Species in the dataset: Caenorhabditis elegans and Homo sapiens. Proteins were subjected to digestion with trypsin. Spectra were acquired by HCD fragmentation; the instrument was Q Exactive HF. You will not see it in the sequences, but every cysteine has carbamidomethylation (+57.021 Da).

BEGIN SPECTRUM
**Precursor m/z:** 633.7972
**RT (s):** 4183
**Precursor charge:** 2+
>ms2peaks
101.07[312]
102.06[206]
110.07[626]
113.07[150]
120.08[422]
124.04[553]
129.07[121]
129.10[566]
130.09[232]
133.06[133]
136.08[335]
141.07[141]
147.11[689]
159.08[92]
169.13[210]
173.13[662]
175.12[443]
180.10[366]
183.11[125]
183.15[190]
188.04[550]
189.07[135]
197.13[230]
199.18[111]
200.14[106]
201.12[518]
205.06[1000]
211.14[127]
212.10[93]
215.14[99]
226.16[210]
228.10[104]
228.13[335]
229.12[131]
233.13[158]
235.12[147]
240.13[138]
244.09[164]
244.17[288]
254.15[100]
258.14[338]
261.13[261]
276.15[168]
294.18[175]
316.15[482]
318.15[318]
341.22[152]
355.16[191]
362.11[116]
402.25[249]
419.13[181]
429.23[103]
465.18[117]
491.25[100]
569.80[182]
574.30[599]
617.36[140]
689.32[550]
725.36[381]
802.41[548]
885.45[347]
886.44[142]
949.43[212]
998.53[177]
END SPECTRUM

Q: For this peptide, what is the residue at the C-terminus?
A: Residue: arginine (R).

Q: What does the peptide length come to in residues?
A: Residue count: 11.

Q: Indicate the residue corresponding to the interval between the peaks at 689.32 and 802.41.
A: The difference is 113.09, which corresponds to leucine or isoleucine (L/I), residue mass 113.08.

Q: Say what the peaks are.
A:
| m/z | ion |
|---|---|
| 175.12 | y1 |
| 402.25 | y3 |
| 574.30 | y5 |
| 689.32 | y6 |
| 802.41 | y7 |
| 205.06 | b2 |
| 318.15 | b3 |
| 465.18 | b4 |
| 885.45 | y8-CH4SO |
| 998.53 | y9-CH4SO |
| 141.07 | b2-CH4SO |
| 254.15 | b3-CH4SO |

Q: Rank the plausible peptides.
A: GM(+15.99)IM(+15.99)IDGDNIR
Posterior probability: 99%

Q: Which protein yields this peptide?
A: ABC-type xenobiotic transporter (pgp-2, A0A0K3AQN5, Caenorhabditis elegans), residues 1109 to 1119.

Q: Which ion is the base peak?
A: It is b2 at m/z 205.06: the first 2 residues (GM), charge 1+.